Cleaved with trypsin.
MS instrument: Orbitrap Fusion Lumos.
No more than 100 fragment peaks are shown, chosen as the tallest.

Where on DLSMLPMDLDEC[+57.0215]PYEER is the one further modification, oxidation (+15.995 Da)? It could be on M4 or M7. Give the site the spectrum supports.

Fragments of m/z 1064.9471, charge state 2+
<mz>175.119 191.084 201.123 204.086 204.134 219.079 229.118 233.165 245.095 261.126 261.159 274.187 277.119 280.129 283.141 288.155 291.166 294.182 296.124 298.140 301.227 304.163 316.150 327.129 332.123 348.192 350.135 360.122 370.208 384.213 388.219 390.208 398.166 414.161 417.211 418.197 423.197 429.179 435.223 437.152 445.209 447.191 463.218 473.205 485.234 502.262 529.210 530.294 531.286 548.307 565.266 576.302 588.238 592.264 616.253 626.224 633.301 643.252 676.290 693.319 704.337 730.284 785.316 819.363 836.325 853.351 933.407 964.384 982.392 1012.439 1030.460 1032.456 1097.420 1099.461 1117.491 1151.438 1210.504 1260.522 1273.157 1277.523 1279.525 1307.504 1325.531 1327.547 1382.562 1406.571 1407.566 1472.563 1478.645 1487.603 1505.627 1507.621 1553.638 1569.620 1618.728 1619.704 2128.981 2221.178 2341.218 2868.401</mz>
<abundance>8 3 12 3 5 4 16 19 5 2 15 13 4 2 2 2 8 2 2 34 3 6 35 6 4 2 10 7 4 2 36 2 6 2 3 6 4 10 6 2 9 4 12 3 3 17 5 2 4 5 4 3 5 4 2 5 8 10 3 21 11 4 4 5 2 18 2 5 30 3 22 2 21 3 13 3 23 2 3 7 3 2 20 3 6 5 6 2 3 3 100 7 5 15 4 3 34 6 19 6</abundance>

The location is M7: DLSMLPM[+15.9949]DLDEC[+57.0215]PYEER. For b4 at 447.191, y12++ at 785.316 and y12 at 1569.620, M7 gives a match and placement on M4 gives none.

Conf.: 99%
Labelled peaks:
- y12-CH4SO, 1505.627
- b3, 316.150
- b3-H2O, 298.140
- y7, 982.392
- y9, 1210.504
- y8, 1097.420
- y5, 693.319
- y10, 1325.531
- y6, 853.351
- b2, 229.118
- y12, 1569.620
- a2, 201.123
- b4-H2O, 429.179
- y1, 175.119
- int PM[+15.9949]D, 360.122
- y2, 304.163
- y7-H2O, 964.384
- y12++, 785.316
- b4, 447.191
- int LPM[+15.9949]D, 473.205
- y5-NH3, 676.290
- y11, 1472.563
- a3, 288.155
- y6-NH3, 836.325
Likely co-fragmented peptide: LFSDIFEC[+57.0215]SPNDAMNPSGK/2 at m/z 1064.97, with y2 204.134, b2 261.159, y3 291.166, b3 348.192, y4 388.219, b4 463.218, y5 502.262, b5 576.302, y6 633.301, y7 704.337, y8 819.363, y9 933.407, b8 1012.439, y10 1030.460, y11 1117.491, y12 1277.523, y13 1406.571, y14 1553.638